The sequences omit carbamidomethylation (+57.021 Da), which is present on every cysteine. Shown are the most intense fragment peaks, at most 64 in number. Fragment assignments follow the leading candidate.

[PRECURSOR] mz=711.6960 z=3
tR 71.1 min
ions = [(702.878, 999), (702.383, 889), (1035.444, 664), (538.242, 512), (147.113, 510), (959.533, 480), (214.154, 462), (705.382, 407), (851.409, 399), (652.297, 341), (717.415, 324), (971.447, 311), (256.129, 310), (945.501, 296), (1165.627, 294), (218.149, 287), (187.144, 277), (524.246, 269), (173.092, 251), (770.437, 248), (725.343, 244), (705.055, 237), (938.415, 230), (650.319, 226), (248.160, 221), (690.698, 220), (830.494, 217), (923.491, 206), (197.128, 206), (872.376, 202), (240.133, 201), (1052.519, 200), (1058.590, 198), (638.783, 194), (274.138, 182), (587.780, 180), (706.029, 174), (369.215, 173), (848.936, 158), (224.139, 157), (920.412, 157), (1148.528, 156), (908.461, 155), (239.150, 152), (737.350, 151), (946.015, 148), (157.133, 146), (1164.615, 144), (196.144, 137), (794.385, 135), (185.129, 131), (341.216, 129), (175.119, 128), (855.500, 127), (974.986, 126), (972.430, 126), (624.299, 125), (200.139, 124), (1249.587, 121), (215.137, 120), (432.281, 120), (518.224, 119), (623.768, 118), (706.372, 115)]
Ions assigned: 147.113 y1 | 157.133 a2 | 185.129 b2 | 248.160 y2 | 432.281 y4 | 538.242 b10++ | 587.780 b11++ | 650.319 y18+++ | 652.297 b12++ | 706.029 p-NH3+++ | 717.415 y7 | 737.350 b14++ | 830.494 y8 | 848.936 y16++ | 851.409 b16++ | 908.461 y17-H2O++ | 920.412 b9-H2O | 938.415 b9 | 959.533 y9 | 974.986 y18++ | 1058.590 y10
Likeliest peptide: AIDHEVEGSHVEIGVELATK
Certainty: 0.99
Competing matches: n/a
Formula: C92H149N25O33
Calculated monoisotopic mass: 2132.0750 Da
Intensity explained: 33%
Bond coverage: 11 of 19
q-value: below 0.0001
Protein's organism: Bacillus atrophaeus
Order taken from the database: A1-I2, D3-H4, E5-S9, V15-E16, L17-A18
Probably co-isolated: TATIYM[+15.9949]TFENSK (2+, m/z 711.33): 173.092 b2 | 274.138 b3 | 624.299 y5 | 725.343 y6 | 872.376 y7 | 1035.444 y8 | 1148.528 y9

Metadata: This sample is of Bacillus atrophaeus ATCC 9372 origin. Conditions of this sample: strain: ATCC 9372; material: spores; extract: SDS-PAGE single band, trypsin digest. Digestion enzyme: trypsin. Data acquired on Q Exactive HF.